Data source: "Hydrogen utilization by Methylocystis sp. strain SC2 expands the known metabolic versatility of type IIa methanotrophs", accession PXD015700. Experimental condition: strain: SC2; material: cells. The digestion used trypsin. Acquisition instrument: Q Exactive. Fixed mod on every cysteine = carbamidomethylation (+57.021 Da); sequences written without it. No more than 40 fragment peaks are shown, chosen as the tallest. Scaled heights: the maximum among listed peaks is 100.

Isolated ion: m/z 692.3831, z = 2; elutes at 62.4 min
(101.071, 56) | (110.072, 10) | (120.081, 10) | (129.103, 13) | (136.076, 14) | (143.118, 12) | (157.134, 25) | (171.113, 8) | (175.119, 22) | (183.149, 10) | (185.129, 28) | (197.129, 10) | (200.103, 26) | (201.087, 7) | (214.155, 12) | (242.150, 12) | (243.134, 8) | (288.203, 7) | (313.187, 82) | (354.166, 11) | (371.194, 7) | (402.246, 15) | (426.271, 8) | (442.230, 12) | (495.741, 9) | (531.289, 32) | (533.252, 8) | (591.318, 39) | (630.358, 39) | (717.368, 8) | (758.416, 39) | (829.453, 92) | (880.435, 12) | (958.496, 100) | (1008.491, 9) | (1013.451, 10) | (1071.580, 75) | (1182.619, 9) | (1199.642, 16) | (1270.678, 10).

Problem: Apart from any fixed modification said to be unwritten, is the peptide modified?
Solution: None to report.

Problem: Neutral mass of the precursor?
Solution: 1382.752 Da, the result of (m/z minus 1.00728) times 2.

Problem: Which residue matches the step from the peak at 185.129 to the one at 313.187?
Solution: Observed 128.058, residue mass 128.059, matched to glutamine (Q).

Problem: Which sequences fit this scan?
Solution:
- LAQLEAQVENLR	0.99

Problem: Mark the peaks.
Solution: Imm-Q = 101.071, a2 = 157.134, y1 = 175.119, b2 = 185.129, internal AQ = 200.103, internal EA = 201.087, internal QL-CO = 214.155, internal QL = 242.150, internal LE = 243.134, y2 = 288.203, b3 = 313.187, y6-NH3(2+) = 371.194, y3 = 402.246, b4 = 426.271, internal AQLE = 442.230, y4 = 531.289, y10-H2O(2+) = 591.318, y5 = 630.358, y6 = 758.416, y7 = 829.453, y8 = 958.496, y9 = 1071.580, y10-NH3 = 1182.619, y10 = 1199.642, y11 = 1270.678

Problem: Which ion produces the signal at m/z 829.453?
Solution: m/z 829.453 is identified as y7, representing the last 7 residues (AQVENLR), charge 1+.

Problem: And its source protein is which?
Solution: HlyD family efflux transporter periplasmic adaptor subunit (EHO51_09245, A0A3G8M4K4, Methylocystis rosea), residues 86 to 97.

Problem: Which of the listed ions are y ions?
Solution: y1, y2, y3, y4, y5, y6, y7, y8, y9, y10 and y11.

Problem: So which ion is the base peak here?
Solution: m/z 958.496 corresponds to y8, i.e. the last 8 residues (EAQVENLR), charge 1+.